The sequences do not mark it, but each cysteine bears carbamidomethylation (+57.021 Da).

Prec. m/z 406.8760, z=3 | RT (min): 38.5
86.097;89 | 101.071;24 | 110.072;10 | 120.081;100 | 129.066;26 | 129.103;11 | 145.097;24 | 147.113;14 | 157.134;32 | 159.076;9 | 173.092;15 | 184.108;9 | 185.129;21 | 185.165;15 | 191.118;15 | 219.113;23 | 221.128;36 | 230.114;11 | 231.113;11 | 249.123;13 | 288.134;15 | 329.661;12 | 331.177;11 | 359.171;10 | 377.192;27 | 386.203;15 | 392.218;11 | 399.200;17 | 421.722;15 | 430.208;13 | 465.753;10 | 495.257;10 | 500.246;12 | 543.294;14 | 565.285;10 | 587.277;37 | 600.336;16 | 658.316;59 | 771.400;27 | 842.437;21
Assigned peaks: 147.113 is y1, 399.200 is y3, 500.246 is y4, 587.277 is y5, 658.316 is y6, 329.661 is y6²⁺, 771.400 is y7, 386.203 is y7²⁺, 842.437 is y8, 421.722 is y8²⁺, 495.257 is y9²⁺, 129.066 is b2, 230.114 is b3, 129.103 is y1-H2O, 565.285 is y11-H2O²⁺, 359.171 is b4-H2O, 430.208 is b5-H2O, 543.294 is b6-H2O, 101.071 is a2, 157.134 is int AL-CO, 159.076 is int GT, 185.129 is int AL, 191.118 is int FA-CO, 219.113 is int FA, 221.128 is int TF-CO, 231.113 is int TF-H2O, 249.123 is int TF, 86.097 is immonium L/I, 110.072 is immonium H, 120.081 is immonium F
ID: AGTFALASTHDK
P(correct): 99%
Other contenders: -
Modifications: none | Elemental formula: C53H83N15O18 | Monoisotopic mass: 1217.6041 Da | Precursor mass error: +1.7 ppm | Explained intensity: 82% | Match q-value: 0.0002 | Observed mass: 1217.606 Da | Stretches of unproven order: A1-G2, H10-D11

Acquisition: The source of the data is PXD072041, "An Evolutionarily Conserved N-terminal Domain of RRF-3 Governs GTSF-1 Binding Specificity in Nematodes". Species in the dataset: Caenorhabditis briggsae and Pristionchus pacificus. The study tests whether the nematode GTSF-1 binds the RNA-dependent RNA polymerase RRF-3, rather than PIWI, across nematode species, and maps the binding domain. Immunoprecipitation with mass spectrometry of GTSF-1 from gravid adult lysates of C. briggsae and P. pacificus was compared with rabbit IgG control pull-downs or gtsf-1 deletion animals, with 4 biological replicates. Proteolysis was carried out with trypsin. The mass spectrometer used was Q Exactive Plus, with HCD as the fragmentation method.